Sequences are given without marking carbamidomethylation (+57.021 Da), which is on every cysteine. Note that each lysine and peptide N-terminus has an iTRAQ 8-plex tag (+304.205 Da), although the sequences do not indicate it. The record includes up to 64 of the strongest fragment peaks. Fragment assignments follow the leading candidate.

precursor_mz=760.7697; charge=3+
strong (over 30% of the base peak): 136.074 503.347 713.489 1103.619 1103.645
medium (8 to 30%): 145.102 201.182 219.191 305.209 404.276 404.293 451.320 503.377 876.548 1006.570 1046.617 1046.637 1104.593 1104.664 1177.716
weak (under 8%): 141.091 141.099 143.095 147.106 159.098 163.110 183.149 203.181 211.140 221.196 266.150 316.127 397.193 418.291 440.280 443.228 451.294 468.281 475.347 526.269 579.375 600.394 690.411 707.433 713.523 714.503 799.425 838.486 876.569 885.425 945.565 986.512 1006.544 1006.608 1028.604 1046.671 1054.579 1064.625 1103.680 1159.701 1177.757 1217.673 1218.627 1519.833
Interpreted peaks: 136.07 is immonium Y; 266.15 is internal PPA; 404.28 is b1; 451.32 is y1; 475.35 is a2; 503.35 is b2; 579.38 is y2; 600.39 is b3; 690.41 is y3-NH3; 707.43 is y3; 713.49 is b4; 838.49 is y4; 876.55 is b5; 945.57 is b6-H2O; 1006.57 is y6; 1046.62 is b7-H2O; 1064.63 is b7; 1103.62 is y7; 1159.70 is b8-H2O; 1177.72 is b8
Best hit: VVPLYSTLPPAMQQK
Reliability: 0.99
Mods: only the fixed ones
Mass error: -13.2 ppm
Intensity explained: 56%
Backbone bonds with an ion: 12 of 14
Neutral mass: 2279.287 Da
Residues whose order the peaks leave open: S6-T7, P10-A11

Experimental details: Sample from Arachis hypogaea. Conditions of this sample: run type: fraction series; material: shell; extract: high-pH reversed-phase peptide fraction; itraq channels: mixed treatment conditions. Digestion: trypsin. The instrument in this experiment was TripleTOF 5600.